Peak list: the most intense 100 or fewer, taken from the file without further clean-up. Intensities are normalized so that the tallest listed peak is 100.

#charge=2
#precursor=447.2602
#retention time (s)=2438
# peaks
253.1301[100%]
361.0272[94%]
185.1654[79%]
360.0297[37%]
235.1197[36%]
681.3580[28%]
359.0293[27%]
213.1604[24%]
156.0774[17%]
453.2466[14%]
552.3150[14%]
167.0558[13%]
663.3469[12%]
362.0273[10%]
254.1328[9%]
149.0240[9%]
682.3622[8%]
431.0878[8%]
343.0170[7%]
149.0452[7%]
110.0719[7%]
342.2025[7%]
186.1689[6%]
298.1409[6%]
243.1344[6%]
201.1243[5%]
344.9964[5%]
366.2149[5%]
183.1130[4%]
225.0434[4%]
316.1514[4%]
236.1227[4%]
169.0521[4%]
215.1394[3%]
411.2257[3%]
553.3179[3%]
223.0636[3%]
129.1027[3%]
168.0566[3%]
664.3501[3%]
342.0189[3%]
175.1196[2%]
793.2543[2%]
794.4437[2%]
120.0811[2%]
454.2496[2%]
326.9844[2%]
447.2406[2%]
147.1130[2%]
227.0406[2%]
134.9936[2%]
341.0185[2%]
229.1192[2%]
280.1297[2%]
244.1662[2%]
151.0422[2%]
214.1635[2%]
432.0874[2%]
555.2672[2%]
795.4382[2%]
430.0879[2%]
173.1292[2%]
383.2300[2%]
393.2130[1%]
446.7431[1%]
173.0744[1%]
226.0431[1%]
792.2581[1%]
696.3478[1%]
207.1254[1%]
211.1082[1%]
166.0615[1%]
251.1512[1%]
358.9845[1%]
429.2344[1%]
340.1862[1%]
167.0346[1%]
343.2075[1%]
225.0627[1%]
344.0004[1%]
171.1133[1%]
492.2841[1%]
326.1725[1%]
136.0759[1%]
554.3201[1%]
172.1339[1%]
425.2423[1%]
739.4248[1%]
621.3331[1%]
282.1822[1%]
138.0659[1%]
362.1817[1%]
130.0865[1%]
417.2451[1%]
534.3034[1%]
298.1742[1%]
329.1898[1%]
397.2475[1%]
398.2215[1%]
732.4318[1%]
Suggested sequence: VIEVSLPH (0.99)
Molecular formula: C41H68N10O12
Bond coverage: 7 of 7
Observed mass: 892.506 Da
Ion assignments:
253.1301,y2
185.1654,a2
235.1197,y2-H2O
681.3580,y6
213.1604,b2
156.0774,y1
453.2466,y4
552.3150,y5
663.3469,y6-H2O
254.1328,y2 13C
682.3622,y6 13C
110.0719,imm(H)
342.2025,b3
186.1689,a2 13C
298.1409,internal EVS-H2O
243.1344,internal IE
201.1243,internal SL
366.2149,y3
183.1130,internal SL-H2O
316.1514,internal EVS
236.1227,y2-H2O 13C
215.1394,internal IE-CO
553.3179,y5 13C
664.3501,y6-H2O 13C
794.4437,y7
454.2496,y4 13C
229.1192,internal EV
214.1635,b2 13C
173.1292,internal SL-CO
211.1082,internal EV-H2O
429.2344,internal IEVS
343.2075,b3 13C
554.3201,y5 13C2
138.0659,y1-H2O
534.3034,y5-H2O
298.1742,internal SLP
397.2475,internal VSLP

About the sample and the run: Organism of origin: Homo sapiens. Fragment ions were generated by HCD.